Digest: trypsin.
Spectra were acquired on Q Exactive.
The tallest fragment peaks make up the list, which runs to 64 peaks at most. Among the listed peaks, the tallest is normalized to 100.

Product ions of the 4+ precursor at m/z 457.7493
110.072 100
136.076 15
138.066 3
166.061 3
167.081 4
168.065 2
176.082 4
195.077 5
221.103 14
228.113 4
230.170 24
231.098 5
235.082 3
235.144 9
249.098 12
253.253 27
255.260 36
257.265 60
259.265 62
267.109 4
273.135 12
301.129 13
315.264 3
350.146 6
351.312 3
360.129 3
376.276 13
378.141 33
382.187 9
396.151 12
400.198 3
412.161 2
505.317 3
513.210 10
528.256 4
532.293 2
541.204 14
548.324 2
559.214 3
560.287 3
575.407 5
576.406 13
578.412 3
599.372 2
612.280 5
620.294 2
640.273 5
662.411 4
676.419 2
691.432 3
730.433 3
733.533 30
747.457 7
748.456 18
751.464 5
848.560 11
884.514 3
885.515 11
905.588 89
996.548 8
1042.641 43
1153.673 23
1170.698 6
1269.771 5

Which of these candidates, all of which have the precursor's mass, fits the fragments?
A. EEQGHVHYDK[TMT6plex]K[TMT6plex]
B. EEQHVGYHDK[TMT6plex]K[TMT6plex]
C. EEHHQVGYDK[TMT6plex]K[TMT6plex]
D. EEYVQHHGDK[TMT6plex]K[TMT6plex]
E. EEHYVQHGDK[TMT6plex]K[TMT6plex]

Answer: E, EEHYVQHGDK[TMT6plex]K[TMT6plex]. The b and y ions that match come to 3 for A, 3 for B, 5 for C, 5 for D and 9 for E.

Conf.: probable
What each peak is: 110.072 -> immonium H, 136.076 -> immonium Y, 230.170 -> whole tag, 231.098 -> a2, 249.098 -> int. EH-H2O, 267.109 -> int. EH, 273.135 -> int. HY-CO, 301.129 -> int. HY, 376.276 -> y1, 378.141 -> b3-H2O, 396.151 -> b3, 400.198 -> int. HYV, 528.256 -> int. HYVQ, 541.204 -> b4-H2O, 559.214 -> b4, 640.273 -> b5-H2O, 733.533 -> y2, 848.560 -> y3, 905.588 -> y4, 1042.641 -> y5, 1153.673 -> y6-NH3, 1170.698 -> y6, 1269.771 -> y7